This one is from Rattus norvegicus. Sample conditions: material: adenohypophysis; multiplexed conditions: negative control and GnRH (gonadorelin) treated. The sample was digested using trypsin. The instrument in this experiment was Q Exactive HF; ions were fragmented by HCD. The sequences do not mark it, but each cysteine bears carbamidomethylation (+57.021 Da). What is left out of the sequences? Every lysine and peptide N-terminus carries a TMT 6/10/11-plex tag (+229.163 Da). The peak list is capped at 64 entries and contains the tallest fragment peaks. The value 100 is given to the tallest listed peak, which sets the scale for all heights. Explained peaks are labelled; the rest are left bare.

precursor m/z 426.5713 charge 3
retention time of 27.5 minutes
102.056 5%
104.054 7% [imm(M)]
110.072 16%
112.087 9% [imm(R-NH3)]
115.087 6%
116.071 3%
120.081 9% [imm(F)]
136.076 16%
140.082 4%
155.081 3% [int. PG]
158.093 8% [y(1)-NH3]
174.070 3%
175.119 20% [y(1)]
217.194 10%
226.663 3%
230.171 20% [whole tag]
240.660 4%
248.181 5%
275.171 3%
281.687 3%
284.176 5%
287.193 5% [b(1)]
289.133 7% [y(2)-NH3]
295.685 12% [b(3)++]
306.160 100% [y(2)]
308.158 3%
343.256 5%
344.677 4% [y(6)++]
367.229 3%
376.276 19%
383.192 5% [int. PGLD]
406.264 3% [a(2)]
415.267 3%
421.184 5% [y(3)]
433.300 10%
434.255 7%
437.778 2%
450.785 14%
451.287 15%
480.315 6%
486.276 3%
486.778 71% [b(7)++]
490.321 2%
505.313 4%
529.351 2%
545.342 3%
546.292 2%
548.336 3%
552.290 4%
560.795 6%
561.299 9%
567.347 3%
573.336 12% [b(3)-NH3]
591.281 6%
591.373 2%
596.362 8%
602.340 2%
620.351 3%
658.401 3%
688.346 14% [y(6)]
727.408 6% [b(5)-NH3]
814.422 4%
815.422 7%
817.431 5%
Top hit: GFRPGLDMR
Estimated confidence: firm
Not ruled out: none found
PTMs: only the fixed ones
Formula: C53[13C]4H93N16[15N]O14S
Mass error: +0.6 ppm
Intensity explained: 56%
Protein match: PPFIA binding protein 1 (Ppfibp1, A0A8I6ATF2)
Taxon: Rattus norvegicus
Precursor neutral mass: 1276.692 Da
Stretches of unproven order: F2-R3, P4-L6